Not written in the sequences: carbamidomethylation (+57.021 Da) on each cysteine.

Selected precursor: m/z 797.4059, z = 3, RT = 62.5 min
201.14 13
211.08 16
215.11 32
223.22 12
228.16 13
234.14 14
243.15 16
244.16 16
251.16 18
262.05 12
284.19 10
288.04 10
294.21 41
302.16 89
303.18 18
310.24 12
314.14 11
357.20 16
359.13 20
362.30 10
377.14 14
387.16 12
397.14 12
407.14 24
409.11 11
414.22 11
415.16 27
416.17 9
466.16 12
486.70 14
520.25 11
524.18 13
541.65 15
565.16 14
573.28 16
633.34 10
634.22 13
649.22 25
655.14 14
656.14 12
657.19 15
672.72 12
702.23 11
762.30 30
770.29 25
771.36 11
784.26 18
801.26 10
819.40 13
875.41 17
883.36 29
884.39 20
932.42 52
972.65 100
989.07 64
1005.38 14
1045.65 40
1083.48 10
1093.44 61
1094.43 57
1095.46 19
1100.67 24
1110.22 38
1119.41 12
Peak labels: 294.21: y2, 409.11: y3, 524.18: y4, 655.14: y5, 784.26: y6, 883.36: y7, 1093.44: y9, 875.41: y14++, 932.42: y15++, 302.16: b3, 415.16: b4, 649.22: b11++, 397.14: b4-H2O, 387.16: a4, 416.17: b4 M+1, 884.39: y7 M+1
ID: TAEIINEYLHLPIVEMDDFK
Reliability: very high, 99%
Mods: none | Molecular formula: C109H168N24O34S | Error: +3.5 ppm | Matched intensity: 32% | Measured neutral mass: 2389.196 Da

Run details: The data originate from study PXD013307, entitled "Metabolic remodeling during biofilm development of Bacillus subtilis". Derived from Bacillus subtilis subsp. subtilis NCIB 3610 = ATCC 6051 = DSM 10. Recorded for this sample: strain: NCIB 3610; material: pellicle biofilm cells; time: 28 h. The proteins were cleaved with trypsin. Fragment ions were generated by HCD. MS2 resolution: low (0.5 m/z tolerance).